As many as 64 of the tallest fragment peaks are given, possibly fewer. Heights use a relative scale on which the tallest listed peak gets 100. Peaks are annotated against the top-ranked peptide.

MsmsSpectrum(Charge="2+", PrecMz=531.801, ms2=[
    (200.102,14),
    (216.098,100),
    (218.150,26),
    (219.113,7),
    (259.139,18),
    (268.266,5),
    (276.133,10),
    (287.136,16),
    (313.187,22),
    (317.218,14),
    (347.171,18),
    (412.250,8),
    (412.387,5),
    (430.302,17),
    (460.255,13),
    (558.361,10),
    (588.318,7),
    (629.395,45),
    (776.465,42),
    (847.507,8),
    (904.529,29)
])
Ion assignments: 218.150 is y2 +AK, 317.218 is y3 +V, 430.302 is y4 +L, 558.361 is y5 +Q, 629.395 is y6 +A, 776.465 is y7 +F, 847.507 is y8 +A, 904.529 is y9 +G, 216.098 is b3 +SAG, 287.136 is b4 +A, 259.139 is a4, 200.102 is internal-AQ, 219.113 is internal-AF, 276.133 is internal-GAF, 313.187 is internal-AQL, 347.171 is internal-FAQ, 460.255 is internal-FAQL
Candidate: SAGAFAQLVAK, probability 0.99
Formula: C48H79N13O14
Explained intensity: 94%
Bonds covered: 8 of 10
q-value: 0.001
Observed mass: 1061.587 Da

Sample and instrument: The study covers Synechococcus sp. and Picosynechococcus sp. PCC 7002. Experimental condition: strain: PCC 7002; material: cells; medium: A+ medium, 37 °C, continuous light; treatment: biotin-phenol 2.5 mM 30 min then H2O2 10 mM 1 min (APEX2 labelling); extract: streptavidin enrichment of biotinylated proteins, on-bead trypsin digest. Protein digestion was performed with trypsin. Acquired on Q Exactive HF-X. Processing: isotope clusters collapsed and converted to charge 1; other peaks left as measured.